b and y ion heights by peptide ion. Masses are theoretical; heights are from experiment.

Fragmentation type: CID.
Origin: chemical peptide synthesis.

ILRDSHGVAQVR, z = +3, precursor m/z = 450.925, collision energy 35
175.119 4 y1+
274.187 3 y2+
361.701 54 b6++
383.277 10 b3+
390.212 59 b7++
402.246 10 y3+
427.236 93 y8++
439.746 36 b8++
473.283 64 y4+
475.264 11 b9++
484.749 3 y9++
498.303 100 b4+
539.294 11 b10++
562.800 6 y10++
572.352 26 y5+
585.336 8 b5+
588.828 5 b11++
619.342 12 y11++
629.373 93 y6+
722.394 6 b6+
779.416 3 b7+

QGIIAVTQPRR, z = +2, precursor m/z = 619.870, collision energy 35
299.171 75 b3+
412.255 25 b4+
414.246 25 y7++
428.273 50 y3+
470.788 50 y8++
527.330 50 y9++
532.814 25 b10++
555.841 50 y10++
556.331 50 y4+
582.361 25 b6+
657.379 50 y5+
756.448 25 y6+
811.467 50 b8+
827.485 50 y7+
940.569 25 y8+
1064.621 100 b10+

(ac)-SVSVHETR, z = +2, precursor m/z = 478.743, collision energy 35
175.119 7 y1+
229.118 7 b2+
271.638 25 y4++
276.167 47 y2+
316.150 11 b3+
321.172 14 y5++
341.164 2 b6++
364.688 50 y6++
391.688 3 b7++
405.209 38 y3+
414.222 28 y7++
415.219 23 b4+
542.268 100 y4+
552.278 18 b5+
641.337 29 y5+
681.320 39 b6+
728.369 44 y6+
782.368 5 b7+
827.437 3 y7+

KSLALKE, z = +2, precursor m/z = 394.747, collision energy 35
148.060 34 y1+
276.155 13 y2+
321.221 11 b6++
329.218 5 b3+
330.700 50 y6++
389.239 5 y3+
460.277 13 y4+
513.340 37 b5+
573.361 21 y5+
641.434 45 b6+
660.393 100 y6+

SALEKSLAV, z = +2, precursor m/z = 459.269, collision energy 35
159.076 13 b2+
189.123 10 y2+
272.160 13 b3+
323.692 5 y6++
380.234 100 y7++
389.239 5 y4+
400.729 15 b8++
401.203 18 b4+
415.753 8 y8++
517.334 21 y5+
529.298 3 b5+
646.377 41 y6+
729.414 18 b7+
759.461 49 y7+
800.451 31 b8+

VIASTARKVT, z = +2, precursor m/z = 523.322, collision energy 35
213.160 14 b2+
219.134 2 y2+
284.197 5 b3+
347.229 1 y3+
371.229 2 b4+
381.727 6 y7++
414.259 7 b8++
417.246 54 y8++
463.793 100 b9++
473.788 18 y9++
503.330 3 y4+
574.367 8 y5+
675.415 9 y6+
699.415 3 b7+
762.447 16 y7+
827.510 12 b8+
833.484 48 y8+

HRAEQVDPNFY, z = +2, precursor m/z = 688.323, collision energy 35
294.167 3 b2+
329.150 4 y2+
361.191 2 b6++
365.204 1 b3+
418.704 4 b7++
443.193 1 y3+
467.230 2 b8++
494.247 5 b4+
524.252 25 b9++
540.245 57 y4+
597.786 96 b10++
619.794 2 y10++
622.306 7 b5+
655.272 11 y5+
721.374 19 b6+
754.341 2 y6+
836.401 100 b7+
882.399 2 y7+
933.454 2 b8+
1047.497 7 b9+
1082.479 1 y9+
1238.580 1 y10+

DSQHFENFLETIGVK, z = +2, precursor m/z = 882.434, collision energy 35
303.203 13 y3+
416.287 8 y4+
468.184 22 b4+
517.334 22 y5+
559.749 1 b9++
615.252 28 b5+
624.270 2 b10++
646.377 17 y6+
674.794 5 b11++
717.375 100 y12++
744.295 24 b6+
759.461 22 y7+
781.404 3 y13++
809.381 3 b14++
824.920 51 y14++
858.338 11 b7+
906.529 16 y8+
1005.406 17 b8+
1020.572 39 y9+
1118.490 15 b9+
1149.615 78 y10+
1247.533 22 b10+
1296.683 77 y11+
1348.580 6 b11+
1433.742 15 y12+
1461.664 8 b12+
1518.686 6 b13+
1617.754 7 b14+

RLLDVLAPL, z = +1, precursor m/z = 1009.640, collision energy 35
383.277 6 b3+
498.303 100 b4+
597.372 10 b5+
710.456 16 b6+
781.493 48 b7+
878.546 15 b8+

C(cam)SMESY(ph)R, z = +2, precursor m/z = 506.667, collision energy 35
175.119 13 y1+
248.070 30 b2+
317.615 1 y4++
379.110 31 b3+
383.135 13 y5++
418.149 18 y2+
426.652 3 y6++
595.185 3 b5+
634.223 49 y4+
765.264 100 y5+
838.215 1 b6+
852.296 11 y6+